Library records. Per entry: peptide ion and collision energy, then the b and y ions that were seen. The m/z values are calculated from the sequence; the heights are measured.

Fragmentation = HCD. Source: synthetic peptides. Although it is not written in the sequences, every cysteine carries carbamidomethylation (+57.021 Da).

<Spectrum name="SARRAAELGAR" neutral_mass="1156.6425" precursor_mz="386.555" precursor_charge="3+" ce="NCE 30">
<moz>158.092 159.076 175.119 208.634 236.143 246.156 271.662 303.178 307.180 308.674 315.178 371.701 416.262 422.243 428.243 456.754 492.273 545.304 616.341 687.378</moz>
<intensity>23 19 99 6 24 10 5 100 6 7 5 31 71 12 11 48 37 26 14 9</intensity>
<ann>"b3²⁺" "b2" "y1" "y4²⁺" "b4²⁺" "y2" "b5²⁺" "y3" "b6²⁺" "y6²⁺" "b3" "b7²⁺" "y4" "y8²⁺" "b8²⁺" "b9²⁺" "b10²⁺" "y5" "y6" "y7"</ann>
</Spectrum>

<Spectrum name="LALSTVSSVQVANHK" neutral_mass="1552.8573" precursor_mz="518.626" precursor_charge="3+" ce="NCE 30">
<moz>147.113 185.128 298.213 398.215 469.252 485.259 534.793 568.320 585.317 628.833 685.375 696.379 720.894 795.447 882.479 969.511 1068.580</moz>
<intensity>30 82 8 19 27 24 25 41 20 71 50 52 33 18 35 100 17</intensity>
<ann>"y1" "b2" "b3" "y3" "y4" "y9²⁺" "y10²⁺" "y5" "y11²⁺" "y12²⁺" "y13²⁺" "y6" "y14²⁺" "y7" "y8" "y9" "y10"</ann>
</Spectrum>

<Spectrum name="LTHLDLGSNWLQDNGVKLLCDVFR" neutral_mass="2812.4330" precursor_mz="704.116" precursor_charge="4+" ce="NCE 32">
<moz>175.119 215.139 322.187 352.198 421.256 465.282 525.792 536.283 569.288 580.309 603.837 660.858 693.393 696.313 718.372 750.414 782.401 809.397 821.421 837.446 838.943 922.482 931.983 951.489 1050.576 1137.569 1206.666</moz>
<intensity>9 6 4 10 19 8 9 12 14 13 9 36 13 28 44 10 100 22 5 15 74 30 12 47 21 19 5</intensity>
<ann>"y1" "b2" "y2" "b3" "y3" "b4" "y8²⁺" "y4" "b10²⁺" "b5" "y10²⁺" "y11²⁺" "b6" "y5" "y12²⁺" "b7" "y13²⁺" "y6" "y21³⁺" "b8" "y14²⁺" "y7" "y15²⁺" "b9" "y8" "b10" "y10"</ann>
</Spectrum>

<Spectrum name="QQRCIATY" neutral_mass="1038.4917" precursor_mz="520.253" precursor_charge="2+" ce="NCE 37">
<moz>182.081 283.129 287.132 343.674 413.226 429.716 573.256 686.340 757.377 783.382 858.425 911.440</moz>
<intensity>100 35 11 5 11 7 22 19 34 6 9 5</intensity>
<ann>"y1" "y2" "b4²⁺" "b5²⁺" "b3" "b7²⁺" "b4" "b5" "b6" "y6" "b7" "y7"</ann>
</Spectrum>

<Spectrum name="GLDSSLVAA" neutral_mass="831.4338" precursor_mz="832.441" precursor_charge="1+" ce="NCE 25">
<moz>171.113 260.160 286.140 373.172 373.245 460.204 460.277 573.288 672.356 743.393</moz>
<intensity>4 5 6 14 6 22 3 92 100 57</intensity>
<ann>"b2" "y3" "b3" "b4" "y4" "b5" "y5" "b6" "b7" "b8"</ann>
</Spectrum>

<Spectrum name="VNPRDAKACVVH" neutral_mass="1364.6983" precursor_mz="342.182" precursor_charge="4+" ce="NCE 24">
<moz>156.077 214.119 255.145 257.626 293.144 311.171 327.172 352.519 354.214 357.192 371.194 384.870 392.710 422.884 426.738 450.224 506.753 514.244 528.274 556.287 576.801 585.281 713.376</moz>
<intensity>22 5 5 1 3 2 1 1 3 4 1 100 22 68 1 3 2 7 1 3 2 11 1</intensity>
<ann>"y1" "b2" "y2" "y4²⁺" "y5²⁺" "b3" "b6²⁺" "y9³⁺" "y3" "y6²⁺" "b10³⁺" "y10³⁺" "y7²⁺" "y11³⁺" "b8²⁺" "y8²⁺" "b9²⁺" "y4" "y9²⁺" "b10²⁺" "y10²⁺" "y5" "y6"</ann>
</Spectrum>

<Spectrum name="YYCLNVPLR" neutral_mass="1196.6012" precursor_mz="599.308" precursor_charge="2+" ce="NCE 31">
<moz>175.119 288.203 327.134 385.256 436.245 484.324 487.165 517.776 598.367 600.249 711.451 714.292 813.360 871.482 1034.545</moz>
<intensity>7 1 15 37 6 13 14 2 42 1 43 1 1 100 14</intensity>
<ann>"y1" "y2" "b2" "y3" "y7²⁺" "y4" "b3" "y8²⁺" "y5" "b4" "y6" "b5" "b6" "y7" "y8"</ann>
</Spectrum>

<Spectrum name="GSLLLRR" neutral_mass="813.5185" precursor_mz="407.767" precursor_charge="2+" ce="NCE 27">
<moz>145.061 175.119 258.145 279.198 331.220 335.740 371.229 379.256 444.304 484.313 557.388 640.414 670.472</moz>
<intensity>11 100 32 17 10 35 19 23 31 4 26 62 7</intensity>
<ann>"b2" "y1" "b3" "y4²⁺" "y2" "y5²⁺" "b4" "y6²⁺" "y3" "b5" "y4" "b6" "y5"</ann>
</Spectrum>

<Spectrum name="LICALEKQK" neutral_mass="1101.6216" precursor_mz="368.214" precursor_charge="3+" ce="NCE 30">
<moz>147.113 227.175 275.171 358.719 403.266 438.734 495.276 532.309 645.393 716.430 876.461</moz>
<intensity>92 13 25 14 31 100 35 38 56 68 28</intensity>
<ann>"y1" "b2" "y2" "y6²⁺" "y3" "y7²⁺" "y8²⁺" "y4" "y5" "y6" "y7"</ann>
</Spectrum>

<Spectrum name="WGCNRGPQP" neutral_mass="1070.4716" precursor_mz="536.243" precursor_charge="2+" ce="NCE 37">
<moz>116.071 244.108 341.182 414.682 478.711 554.305 668.347 674.283 731.304 828.378 885.400 956.416</moz>
<intensity>58 9 2 30 2 4 18 4 11 35 100 20</intensity>
<ann>"y1" "b2" "y3" "b7²⁺" "b8²⁺" "y5" "y6" "b5" "b6" "y7" "y8" "b8"</ann>
</Spectrum>

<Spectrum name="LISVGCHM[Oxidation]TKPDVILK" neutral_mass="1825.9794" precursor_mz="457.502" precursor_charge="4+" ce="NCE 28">
<moz>147.113 227.175 260.197 314.207 342.718 373.281 472.244 472.349 505.267 534.278 571.972 599.337 620.812 679.352 684.429 707.863 727.860 757.397 800.913</moz>
<intensity>12 19 8 2 4 2 19 5 14 100 14 8 2 5 14 85 5 10 12</intensity>
<ann>"y1" "b2" "y2" "b3" "y6²⁺" "y3" "y12³⁺" "y4" "y13³⁺" "y14³⁺" "y15³⁺" "y10²⁺" "b11²⁺" "y11²⁺" "y6" "y12²⁺" "b13²⁺" "y13²⁺" "y14²⁺"</ann>
</Spectrum>